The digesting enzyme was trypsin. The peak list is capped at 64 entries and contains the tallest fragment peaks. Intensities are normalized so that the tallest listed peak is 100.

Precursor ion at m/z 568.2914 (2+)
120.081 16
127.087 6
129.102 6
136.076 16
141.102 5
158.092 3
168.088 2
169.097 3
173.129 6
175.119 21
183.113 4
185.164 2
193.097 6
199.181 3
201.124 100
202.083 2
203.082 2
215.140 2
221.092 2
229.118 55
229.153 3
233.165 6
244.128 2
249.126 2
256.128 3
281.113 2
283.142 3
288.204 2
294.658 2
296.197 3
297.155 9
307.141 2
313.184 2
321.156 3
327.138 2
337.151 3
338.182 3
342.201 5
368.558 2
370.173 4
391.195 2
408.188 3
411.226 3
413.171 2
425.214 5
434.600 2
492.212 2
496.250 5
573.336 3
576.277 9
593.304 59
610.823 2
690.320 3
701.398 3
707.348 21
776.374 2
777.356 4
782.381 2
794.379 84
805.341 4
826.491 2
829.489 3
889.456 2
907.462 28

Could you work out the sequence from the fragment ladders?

The precursor ion (m/z 568.2914, charge 2+) has a neutral mass of 1134.568 Da.

y series | from C-terminus | start H2O + H+ (19.018):
y1 175.119: +156.101 = R
y2 338.182: +163.063 = Y
y3 425.214: +87.032 = S
y4 496.250: +71.036 = A
y5 593.304: +97.054 = P
y6 707.348: +114.044 = N
y7 794.379: +87.031 = S
y8 907.462: +113.083 = L/I
From the last y ion up to MH+: 228.11 = perhaps D + L/I, or E + V (order unknown)

b-ion series, N-terminus onward, starting at 1.007 (a proton):
b2 229.118: +228.111 = perhaps D + L/I, or E + V, or M + P (order unknown)
b3 342.201: +113.083 = L/I

Sequence with mass gaps: (228.111 Da)LSNPASYR. Any L could be I.

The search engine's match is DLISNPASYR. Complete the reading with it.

- DL: calculated 228.111, observed 228.111
The peptide's calculated mass is 1134.567 Da.

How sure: 0.99
Peak labels: Imm-Y at 136.076; internal PA-CO at 141.102; y1-NH3 at 158.092; internal PA at 169.097; y1 at 175.119; a2 at 201.124; internal SN at 202.083; b2 at 229.118; internal PAS at 256.128; internal NPA at 283.142; y5(2+) at 297.155; y2-NH3 at 321.156; y2 at 338.182; b3 at 342.201; internal SNPA at 370.173; y3-NH3 at 408.188; b4-H2O at 411.226; y3 at 425.214; y4 at 496.250; y5-NH3 at 576.277; y5 at 593.304; y6-NH3 at 690.320; y6 at 707.348; y7-H2O at 776.374; y7-NH3 at 777.356; y7 at 794.379; y8-H2O at 889.456; y8 at 907.462